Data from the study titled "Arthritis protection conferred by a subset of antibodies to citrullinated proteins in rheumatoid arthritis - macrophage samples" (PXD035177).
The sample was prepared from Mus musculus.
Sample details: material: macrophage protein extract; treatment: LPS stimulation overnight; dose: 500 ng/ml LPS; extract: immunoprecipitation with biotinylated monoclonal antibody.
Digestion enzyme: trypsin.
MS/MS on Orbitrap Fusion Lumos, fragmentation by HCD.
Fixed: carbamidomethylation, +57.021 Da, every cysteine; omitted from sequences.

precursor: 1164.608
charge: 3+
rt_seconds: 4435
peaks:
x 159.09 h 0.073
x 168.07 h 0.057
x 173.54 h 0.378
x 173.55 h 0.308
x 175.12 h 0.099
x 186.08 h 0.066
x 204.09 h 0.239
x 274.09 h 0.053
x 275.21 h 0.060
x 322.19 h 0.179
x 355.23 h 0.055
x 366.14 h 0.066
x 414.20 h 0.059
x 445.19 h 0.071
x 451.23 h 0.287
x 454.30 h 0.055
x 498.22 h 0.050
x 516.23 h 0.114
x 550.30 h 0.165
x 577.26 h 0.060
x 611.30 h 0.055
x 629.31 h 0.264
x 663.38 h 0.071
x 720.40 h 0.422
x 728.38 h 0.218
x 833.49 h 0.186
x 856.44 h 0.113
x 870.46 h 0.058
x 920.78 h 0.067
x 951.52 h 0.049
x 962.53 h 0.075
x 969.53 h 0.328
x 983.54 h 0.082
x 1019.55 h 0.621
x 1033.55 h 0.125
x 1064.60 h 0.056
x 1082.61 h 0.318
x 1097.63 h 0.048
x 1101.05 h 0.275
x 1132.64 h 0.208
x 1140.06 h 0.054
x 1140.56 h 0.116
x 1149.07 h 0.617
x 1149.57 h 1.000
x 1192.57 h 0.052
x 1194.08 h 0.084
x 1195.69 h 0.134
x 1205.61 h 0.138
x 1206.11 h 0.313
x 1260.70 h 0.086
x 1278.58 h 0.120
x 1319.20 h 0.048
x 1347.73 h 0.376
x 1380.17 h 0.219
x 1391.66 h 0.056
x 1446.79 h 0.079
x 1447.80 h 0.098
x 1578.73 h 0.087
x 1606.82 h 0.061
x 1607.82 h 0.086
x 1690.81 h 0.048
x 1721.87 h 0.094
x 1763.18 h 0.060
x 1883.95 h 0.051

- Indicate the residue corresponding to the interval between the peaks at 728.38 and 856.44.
  Measured gap 128.06 versus residue mass 128.06: a match to glutamine (Q).

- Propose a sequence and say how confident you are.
  SEEVALVQLLLPTGSAYNCVSQLGELGLVEFR
Match confidence: very strong

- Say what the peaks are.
  - y1, 175.12
- y2, 322.19
- y3, 451.23
- y4, 550.30
- y5, 663.38
- y6, 720.40
- y7, 833.49
- y8, 962.53
- y9, 1019.55
- y10, 1132.64
- y11, 1260.70
- y12, 1347.73
- y13, 1446.79
- y14, 1606.82
- y16, 1883.95
- y21++, 1149.07
- y22++, 1205.61
- b4, 445.19
- b5, 516.23
- b6, 629.31
- b7, 728.38
- b8, 856.44
- b9, 969.53
- b10, 1082.61
- b11, 1195.69
- y21-H2O++, 1140.06
- y21-NH3++, 1140.56
- b5-H2O, 498.22
- b6-H2O, 611.30
- b9-H2O, 951.52
- b10-H2O, 1064.60
- internal QLL, 355.23
- internal PTGSA, 414.20
- internal LVQL, 454.30
- internal PTGSAY, 577.26
- y21++ isotope, 1149.57
- y22++ isotope, 1206.11
- y13 isotope, 1447.80
- y14 isotope, 1607.82